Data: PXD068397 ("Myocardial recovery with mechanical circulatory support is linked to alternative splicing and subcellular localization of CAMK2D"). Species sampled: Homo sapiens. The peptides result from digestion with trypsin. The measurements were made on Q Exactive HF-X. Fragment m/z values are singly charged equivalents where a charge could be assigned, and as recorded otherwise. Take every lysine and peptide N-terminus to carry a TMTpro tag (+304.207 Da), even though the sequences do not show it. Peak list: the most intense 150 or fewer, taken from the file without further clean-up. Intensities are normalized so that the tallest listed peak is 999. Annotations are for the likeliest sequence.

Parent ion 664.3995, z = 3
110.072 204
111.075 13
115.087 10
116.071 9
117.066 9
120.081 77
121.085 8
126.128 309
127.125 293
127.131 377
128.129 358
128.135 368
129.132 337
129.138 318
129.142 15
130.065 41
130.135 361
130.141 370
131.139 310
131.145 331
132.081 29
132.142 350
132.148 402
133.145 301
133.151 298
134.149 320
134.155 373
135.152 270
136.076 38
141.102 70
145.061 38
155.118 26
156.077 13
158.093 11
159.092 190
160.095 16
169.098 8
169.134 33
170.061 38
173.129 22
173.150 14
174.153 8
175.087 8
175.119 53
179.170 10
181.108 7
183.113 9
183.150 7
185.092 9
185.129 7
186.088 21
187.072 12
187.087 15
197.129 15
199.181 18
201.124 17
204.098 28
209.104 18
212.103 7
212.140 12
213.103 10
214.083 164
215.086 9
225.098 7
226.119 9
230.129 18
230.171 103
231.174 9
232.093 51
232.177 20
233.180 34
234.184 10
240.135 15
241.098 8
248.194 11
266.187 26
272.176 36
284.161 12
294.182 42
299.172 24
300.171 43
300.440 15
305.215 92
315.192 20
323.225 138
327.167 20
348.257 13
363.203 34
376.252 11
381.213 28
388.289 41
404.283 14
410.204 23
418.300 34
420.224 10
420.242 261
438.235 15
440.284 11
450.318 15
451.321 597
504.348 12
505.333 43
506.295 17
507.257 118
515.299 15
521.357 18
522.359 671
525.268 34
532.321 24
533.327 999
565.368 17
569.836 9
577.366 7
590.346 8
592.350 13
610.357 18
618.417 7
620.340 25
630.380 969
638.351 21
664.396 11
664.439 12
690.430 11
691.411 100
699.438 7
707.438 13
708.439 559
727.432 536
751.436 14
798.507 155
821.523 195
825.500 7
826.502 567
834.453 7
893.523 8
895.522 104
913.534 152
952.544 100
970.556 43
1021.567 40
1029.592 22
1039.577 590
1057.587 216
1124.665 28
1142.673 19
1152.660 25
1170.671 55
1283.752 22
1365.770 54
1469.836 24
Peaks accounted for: y1 = 451.32, y2 = 522.36, y3 = 708.44, y4 = 821.52, b1 = 420.24, b2 = 533.33, b3 = 630.38, b4 = 727.43, b5 = 826.50, b6 = 913.53, b7 = 970.56, b8 = 1057.59, b9 = 1170.67, b10 = 1283.75, b11 = 1469.84, y2-18 = 504.35, y3-18 = 690.43, y3-17 = 691.41, b6-18 = 895.52, b7-18 = 952.54, b8-18 = 1039.58, b9-18 = 1152.66, a2 = 505.33, a4 = 699.44, a5 = 798.51, a8 = 1029.59, a9 = 1142.67, int SG-28 = 117.07, int SG = 145.06, int PV-28 = 169.13, int SI-28 = 173.13, int SI-18 = 183.11, int PV = 197.13, int SI = 201.12, int SGS-18 = 214.08, int SGS = 232.09, int IW-28 = 272.18, int PVS = 284.16, int PPV = 294.18, int IW = 300.17, int PPVS = 381.21, int PPVSG = 438.24, int PPVSGS = 525.27, imm W = 159.09, whole tag = 305.22, tag reporter = 126.13, tag reporter = 127.13, tag reporter = 127.13, tag reporter = 128.13, tag reporter = 128.14, tag reporter = 129.13, tag reporter = 129.14, tag reporter = 129.14, tag reporter = 130.14, tag reporter = 130.14, tag reporter = 131.14, tag reporter = 131.15, tag reporter = 132.14, tag reporter = 132.15, tag reporter = 133.15, tag reporter = 133.15, tag reporter = 134.15, tag reporter = 134.16, tag reporter = 135.15, imm W iso1 = 160.10, int SGS-18 iso1 = 215.09
Candidate: DLPPVSGSIIWAK
Conf.: 0.99
Molecular formula: C81[13C]14H153N17[15N]4O24; Calculated mass: 1990.1748 Da; Error: +0.9 ppm; Share of listed intensity explained: 87%; Protein match: Cytoplasmic dynein 1 heavy chain 1 (DYNC1H1, Q14204)